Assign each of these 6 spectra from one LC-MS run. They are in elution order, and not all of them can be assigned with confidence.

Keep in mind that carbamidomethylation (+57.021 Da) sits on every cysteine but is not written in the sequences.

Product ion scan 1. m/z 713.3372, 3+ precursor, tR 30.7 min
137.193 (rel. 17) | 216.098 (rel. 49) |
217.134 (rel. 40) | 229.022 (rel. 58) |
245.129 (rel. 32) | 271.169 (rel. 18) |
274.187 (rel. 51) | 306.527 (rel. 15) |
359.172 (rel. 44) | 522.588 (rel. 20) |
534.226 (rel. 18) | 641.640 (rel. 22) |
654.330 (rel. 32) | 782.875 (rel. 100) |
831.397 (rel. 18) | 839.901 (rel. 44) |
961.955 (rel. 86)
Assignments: {"274.187": "y(2) +VR", "654.330": "y(5) +HQD", "782.875": "y(14) 2+", "839.901": "y(15) 2+ +N", "961.955": "y(17) 2+ +PF", "641.640": "y(17) 3+", "216.098": "b(2) +SQ", "217.134": "internal PF-CO", "245.129": "internal PF", "359.172": "internal PFN"}
Leading candidate: SQPFNPDAAQANKN[Deamidated]HQDVR
Confidence in the match: 55%
Next best: SQPFNPDAAQAN[Deamidated]KNHQDVR (30%); SQPFNPDAAQ[Deamidated]ANKNHQDVR (5%)
Too few site-determining ions to place the modification firmly.
Protein: Rap guanine nucleotide exchange factor 4 (RAPGEF4, Q8WZA2) | Residues: 966-984

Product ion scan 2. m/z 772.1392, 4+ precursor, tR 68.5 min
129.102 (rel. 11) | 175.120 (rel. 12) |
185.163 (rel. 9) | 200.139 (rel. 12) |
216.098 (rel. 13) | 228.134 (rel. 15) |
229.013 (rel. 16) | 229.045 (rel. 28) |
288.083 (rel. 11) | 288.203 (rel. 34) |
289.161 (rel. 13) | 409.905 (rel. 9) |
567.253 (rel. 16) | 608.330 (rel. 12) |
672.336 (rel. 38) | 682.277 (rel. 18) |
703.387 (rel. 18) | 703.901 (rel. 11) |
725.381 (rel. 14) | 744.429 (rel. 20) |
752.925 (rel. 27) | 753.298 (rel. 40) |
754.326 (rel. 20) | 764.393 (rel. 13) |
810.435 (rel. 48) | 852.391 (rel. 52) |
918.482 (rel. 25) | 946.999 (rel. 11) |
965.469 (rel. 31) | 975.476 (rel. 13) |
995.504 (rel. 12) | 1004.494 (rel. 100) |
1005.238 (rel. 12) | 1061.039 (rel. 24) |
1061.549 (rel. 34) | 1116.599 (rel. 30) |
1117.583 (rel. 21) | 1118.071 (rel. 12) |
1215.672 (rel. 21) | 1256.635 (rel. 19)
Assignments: {"175.120": "y(1) +R", "289.161": "y(2) +N", "567.253": "y(4) +YD", "682.277": "y(5) +D", "852.391": "y(7) +VA", "965.469": "y(8) +I", "703.387": "b(14) 2+", "752.925": "b(15) 2+ +V", "810.435": "b(16) 2+ +D", "918.482": "b(18) 2+ +TN[Deamidated]", "946.999": "b(19) 2+ +G", "1004.494": "b(20) 2+ +D", "1061.039": "b(21) 2+ +I", "1117.583": "b(22) 2+ +I", "995.504": "b(20)-H2O 2+", "228.134": "internal GVA", "288.083": "internal N[Deamidated]GD", "1061.549": "b(21) 2+ iso1"}
Leading candidate: GRSPGQLQRPTGVAVDTN[Deamidated]GDIIVADYDNR
Confidence in the match: 85%
Next best: none found
Bonds covered: 12 of 28 | Protein: Tripartite motif-containing protein 3 (TRIM3, O75382) | Residues: 527-555

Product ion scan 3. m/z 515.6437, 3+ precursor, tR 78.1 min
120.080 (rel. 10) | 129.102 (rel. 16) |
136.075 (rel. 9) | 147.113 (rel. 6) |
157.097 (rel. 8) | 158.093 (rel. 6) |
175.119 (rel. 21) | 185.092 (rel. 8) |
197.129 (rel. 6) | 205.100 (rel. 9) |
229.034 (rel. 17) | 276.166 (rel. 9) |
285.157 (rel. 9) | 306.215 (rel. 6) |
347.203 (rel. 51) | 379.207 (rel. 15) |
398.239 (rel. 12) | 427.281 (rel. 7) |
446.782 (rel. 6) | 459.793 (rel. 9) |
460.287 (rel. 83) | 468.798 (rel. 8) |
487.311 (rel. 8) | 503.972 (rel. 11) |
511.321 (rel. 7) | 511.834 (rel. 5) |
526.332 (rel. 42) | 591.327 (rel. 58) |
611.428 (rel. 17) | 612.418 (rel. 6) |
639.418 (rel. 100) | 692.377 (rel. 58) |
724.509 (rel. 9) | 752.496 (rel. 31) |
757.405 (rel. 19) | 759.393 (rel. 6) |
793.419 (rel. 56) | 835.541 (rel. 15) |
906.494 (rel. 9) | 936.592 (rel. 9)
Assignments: {"175.119": "y(1) +R", "276.166": "y(2) +T", "347.203": "y(3) +A", "460.287": "y(4) +L", "591.327": "y(5) +M", "692.377": "y(6) +T", "793.419": "y(7) +T", "526.332": "b(5)", "639.418": "b(6) +I", "752.496": "b(7) +L", "427.281": "b(8) 2+ +T", "158.093": "y(1)-NH3", "835.541": "b(8)-H2O", "936.592": "b(9)-H2O", "468.798": "b(9)-H2O 2+", "724.509": "a(7)", "285.157": "internal K[Formyl]GA", "398.239": "internal LK[Formyl]GA"}
Leading candidate: KLK[Formyl]GAILTTMLATR
Confidence in the match: 80%
Next best: K[Formyl]LKGAILTTMLATR (5%)
Too few site-determining ions to place the modification firmly.

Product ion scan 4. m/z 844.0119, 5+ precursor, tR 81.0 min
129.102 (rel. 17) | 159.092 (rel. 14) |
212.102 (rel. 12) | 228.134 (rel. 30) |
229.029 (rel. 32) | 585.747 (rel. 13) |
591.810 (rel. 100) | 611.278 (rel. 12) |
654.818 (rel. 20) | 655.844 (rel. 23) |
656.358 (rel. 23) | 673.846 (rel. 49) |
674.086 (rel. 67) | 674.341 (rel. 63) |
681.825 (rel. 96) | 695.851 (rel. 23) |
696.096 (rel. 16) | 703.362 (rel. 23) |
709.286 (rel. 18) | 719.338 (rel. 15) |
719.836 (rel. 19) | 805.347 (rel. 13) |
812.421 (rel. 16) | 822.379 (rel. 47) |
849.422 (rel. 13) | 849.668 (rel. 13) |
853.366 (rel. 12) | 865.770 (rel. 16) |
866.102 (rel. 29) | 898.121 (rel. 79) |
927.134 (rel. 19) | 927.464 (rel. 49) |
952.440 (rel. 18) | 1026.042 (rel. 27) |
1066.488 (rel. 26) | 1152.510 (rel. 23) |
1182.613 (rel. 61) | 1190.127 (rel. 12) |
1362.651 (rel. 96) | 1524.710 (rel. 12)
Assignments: {"703.362": "y(7)", "1182.613": "y(12)", "591.810": "y(12) 2+", "655.844": "y(13) 2+ +K", "812.421": "y(24) 3+", "865.770": "y(25) 3+ +C", "898.121": "y(26) 3+ +P", "927.134": "y(27) 3+ +S", "212.102": "b(2) +NP", "709.286": "b(7)", "822.379": "b(8) +I", "1066.488": "b(10) +PF", "654.818": "b(12) 2+ +LE", "719.338": "b(13) 2+ +E", "1524.710": "b(14) +S", "805.347": "b(8)-NH3", "719.836": "b(13) 2+ iso1", "866.102": "y(25) 3+ iso1", "927.464": "y(27) 3+ iso1"}
Leading candidate: NPGSTN[Deamidated]HIPFLEESPCGSQISSEHSVIKPPLGDSPGSLSR
Confidence in the match: 65%
Next best: N[Deamidated]PGSTNHIPFLEESPCGSQISSEHSVIKPPLGDSPGSLSR (15%)
Too few site-determining ions to place the modification firmly.
Protein: WD repeat-containing protein 47 (WDR47, O94967) | Residues: 545-584

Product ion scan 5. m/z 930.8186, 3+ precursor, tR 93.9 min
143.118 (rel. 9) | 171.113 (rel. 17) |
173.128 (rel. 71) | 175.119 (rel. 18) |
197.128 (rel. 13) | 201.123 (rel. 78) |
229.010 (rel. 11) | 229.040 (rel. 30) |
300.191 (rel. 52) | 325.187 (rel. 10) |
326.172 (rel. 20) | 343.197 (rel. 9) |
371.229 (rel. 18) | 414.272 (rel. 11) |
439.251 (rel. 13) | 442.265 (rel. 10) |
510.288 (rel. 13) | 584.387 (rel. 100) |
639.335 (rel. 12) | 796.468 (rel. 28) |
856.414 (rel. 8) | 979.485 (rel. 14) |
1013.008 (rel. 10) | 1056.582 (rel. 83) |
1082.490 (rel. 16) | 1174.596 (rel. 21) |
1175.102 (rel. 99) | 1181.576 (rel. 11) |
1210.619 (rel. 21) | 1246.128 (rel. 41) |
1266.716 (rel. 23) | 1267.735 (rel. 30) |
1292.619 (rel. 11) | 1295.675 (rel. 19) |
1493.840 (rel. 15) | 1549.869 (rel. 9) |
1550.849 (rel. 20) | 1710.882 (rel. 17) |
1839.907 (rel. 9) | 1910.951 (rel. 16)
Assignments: none made
Leading candidate: no confident match

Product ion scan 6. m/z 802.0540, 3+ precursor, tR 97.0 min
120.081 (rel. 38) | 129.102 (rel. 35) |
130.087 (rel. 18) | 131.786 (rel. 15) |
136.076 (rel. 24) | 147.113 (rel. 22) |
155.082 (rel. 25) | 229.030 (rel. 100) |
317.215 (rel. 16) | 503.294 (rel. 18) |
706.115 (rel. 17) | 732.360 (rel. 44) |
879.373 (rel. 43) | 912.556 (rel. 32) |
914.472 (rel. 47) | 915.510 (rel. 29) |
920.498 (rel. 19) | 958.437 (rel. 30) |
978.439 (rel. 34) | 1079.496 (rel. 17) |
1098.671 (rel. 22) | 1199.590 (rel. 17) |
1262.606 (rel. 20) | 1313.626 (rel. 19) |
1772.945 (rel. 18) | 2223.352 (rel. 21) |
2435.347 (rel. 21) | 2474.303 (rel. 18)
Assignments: {"147.113": "y(1) +K", "879.373": "y(7)", "978.439": "y(8) +V", "1262.606": "y(11) +GNL", "155.082": "b(2) +PG", "732.360": "b(7)", "958.437": "b(9) +PE", "1199.590": "b(12) +ALG", "1313.626": "b(13) +N", "129.102": "y(1)-H2O", "130.087": "y(1)-NH3", "120.081": "Imm-F"}
Leading candidate: PGLTSFEPEALGNLVEGM[Oxidation]DFHK
Confidence in the match: 90%
Next best: none found
Bonds covered: 9 of 21 | Protein: Calcium/calmodulin-dependent protein kinase type II subunit gamma (CAMK2G, Q13555) | Residues: 455-476 | Cleavage: one end was not made by the enzyme

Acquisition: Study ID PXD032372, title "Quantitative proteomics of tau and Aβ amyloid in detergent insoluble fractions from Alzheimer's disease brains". Material from Homo sapiens was analysed. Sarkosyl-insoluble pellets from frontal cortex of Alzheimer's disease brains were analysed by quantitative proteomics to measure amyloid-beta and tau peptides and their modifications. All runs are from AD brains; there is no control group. Experimental condition: material: frontal cortex; clinical group: Alzheimer's disease. Digestion was done with trypsin. Spectra from Orbitrap Eclipse, fragmentation method HCD.